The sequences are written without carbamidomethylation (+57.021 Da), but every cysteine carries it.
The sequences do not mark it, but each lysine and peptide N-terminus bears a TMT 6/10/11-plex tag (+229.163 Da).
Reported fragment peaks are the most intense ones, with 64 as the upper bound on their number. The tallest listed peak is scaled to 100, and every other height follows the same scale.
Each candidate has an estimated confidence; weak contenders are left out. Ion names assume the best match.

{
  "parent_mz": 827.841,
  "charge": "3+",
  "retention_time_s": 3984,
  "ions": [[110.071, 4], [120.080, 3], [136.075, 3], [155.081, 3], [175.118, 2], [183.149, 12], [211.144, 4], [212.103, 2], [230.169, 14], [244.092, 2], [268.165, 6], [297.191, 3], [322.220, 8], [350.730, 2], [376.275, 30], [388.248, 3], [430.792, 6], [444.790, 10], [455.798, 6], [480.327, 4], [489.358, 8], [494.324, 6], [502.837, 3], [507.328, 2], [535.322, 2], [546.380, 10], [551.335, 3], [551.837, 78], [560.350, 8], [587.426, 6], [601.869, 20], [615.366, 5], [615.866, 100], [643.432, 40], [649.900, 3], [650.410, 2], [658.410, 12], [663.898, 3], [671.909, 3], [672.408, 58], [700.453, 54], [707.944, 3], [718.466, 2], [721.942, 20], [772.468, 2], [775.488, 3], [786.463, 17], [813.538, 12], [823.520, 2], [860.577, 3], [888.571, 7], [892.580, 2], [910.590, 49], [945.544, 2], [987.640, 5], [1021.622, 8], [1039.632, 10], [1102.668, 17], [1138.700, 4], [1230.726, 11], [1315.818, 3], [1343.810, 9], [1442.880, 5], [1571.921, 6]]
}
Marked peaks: 376.275 (y1 +K); 489.358 (y2 +I); 546.380 (y3 +G); 643.432 (y4 +P); 322.220 (y4(2+)); 700.453 (y5 +G); 350.730 (y5(2+)); 813.538 (y6 +L); 910.590 (y7 +P); 455.798 (y7(2+)); 1039.632 (y8 +E); 1138.700 (y9 +V); 587.426 (b1 +K); 718.466 (b2 +M); 775.488 (b3 +G); 388.248 (b3(2+)); 888.571 (b4 +L); 444.790 (b4(2+)); 987.640 (b5 +V); 494.324 (b5(2+)); 1102.668 (b6 +D); 551.837 (b6(2+)); 1230.726 (b7 +Q); 615.866 (b7(2+)); 1343.810 (b8 +L); 672.408 (b8(2+)); 1442.880 (b9 +V); 721.942 (b9(2+)); 1571.921 (b10 +E); 786.463 (b10(2+)); 1021.622 (y8-H2O); 663.898 (b8-NH3(2+)); 860.577 (a4); 1315.818 (a8); 155.081 (internal GP); 183.149 (internal PL-CO); 211.144 (internal PL); 212.103 (internal GPG); 244.092 (internal DQ); 268.165 (internal PLG); 535.322 (internal PLGPGI); 230.169 (whole tag)
Ranked matches:
1. KMGLVDQLVEPLGPGIK 99%
PTMs: only the fixed ones; Monoisotopic mass: 2480.5009 Da; Share of listed intensity explained: 87%; Bond coverage: 16 of 16; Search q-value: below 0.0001; Source protein: Trifunctional enzyme subunit alpha, mitochondrial (Hadha, Q8BMS1); Measured neutral mass: 2480.501 Da; Order not shown by the fragments: none

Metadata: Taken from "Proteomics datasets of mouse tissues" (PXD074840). Sample species: Mus musculus. Conditions of this sample: strain: C57BL/6N; sex: male and female mixed in TMT set. Proteins were cut into peptides with trypsin. The fragmentation method was HCD, and the measurements were made on Orbitrap Exploris 240.